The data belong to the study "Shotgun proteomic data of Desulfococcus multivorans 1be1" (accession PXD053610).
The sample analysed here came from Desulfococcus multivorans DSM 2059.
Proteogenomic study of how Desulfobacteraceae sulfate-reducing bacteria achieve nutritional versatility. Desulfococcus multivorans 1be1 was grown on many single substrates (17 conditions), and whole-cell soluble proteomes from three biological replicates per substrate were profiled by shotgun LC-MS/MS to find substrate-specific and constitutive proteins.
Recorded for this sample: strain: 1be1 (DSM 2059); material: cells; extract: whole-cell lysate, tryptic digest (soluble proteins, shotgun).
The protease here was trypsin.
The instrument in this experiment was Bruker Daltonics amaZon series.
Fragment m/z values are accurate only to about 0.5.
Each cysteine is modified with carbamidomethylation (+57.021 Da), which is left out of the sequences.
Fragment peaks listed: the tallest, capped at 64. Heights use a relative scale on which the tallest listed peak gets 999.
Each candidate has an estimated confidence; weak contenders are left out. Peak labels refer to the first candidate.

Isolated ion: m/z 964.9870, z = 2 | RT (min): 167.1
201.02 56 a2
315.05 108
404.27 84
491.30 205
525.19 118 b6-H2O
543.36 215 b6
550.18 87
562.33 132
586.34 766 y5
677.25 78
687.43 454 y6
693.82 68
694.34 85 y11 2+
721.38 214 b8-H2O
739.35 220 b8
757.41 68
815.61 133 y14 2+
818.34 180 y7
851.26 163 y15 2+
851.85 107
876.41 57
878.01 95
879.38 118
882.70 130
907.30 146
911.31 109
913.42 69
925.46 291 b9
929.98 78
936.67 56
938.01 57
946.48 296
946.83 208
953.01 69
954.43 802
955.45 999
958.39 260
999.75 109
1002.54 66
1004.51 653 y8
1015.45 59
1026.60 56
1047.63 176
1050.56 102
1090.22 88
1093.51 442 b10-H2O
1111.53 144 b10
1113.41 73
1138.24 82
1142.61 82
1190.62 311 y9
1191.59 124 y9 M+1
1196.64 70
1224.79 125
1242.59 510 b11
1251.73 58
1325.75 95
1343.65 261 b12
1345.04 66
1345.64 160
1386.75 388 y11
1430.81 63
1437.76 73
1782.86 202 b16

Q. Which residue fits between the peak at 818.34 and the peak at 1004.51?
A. A gap of 186.17 fits tryptophan (W), residue mass 186.08.

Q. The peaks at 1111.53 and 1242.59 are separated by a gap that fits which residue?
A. A difference of 131.06 is observed; it matches methionine (M), residue mass 131.04.

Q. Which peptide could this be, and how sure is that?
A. EVAGGEPVWWMTPGWVK
Estimated probability: 0.99

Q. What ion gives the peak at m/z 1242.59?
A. Ion: b11. m/z: 1242.59. Corresponds to the first 11 residues (EVAGGEPVWWM), charge 1+.

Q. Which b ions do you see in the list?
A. b6, b8, b9, b10, b11, b12 and b16.

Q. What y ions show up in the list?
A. y5, y6, y7, y8, y9, y11, y14 and y15.

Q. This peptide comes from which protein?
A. DUF1638 domain-containing protein (dsmv_1145, S7U589), residues 122 to 138.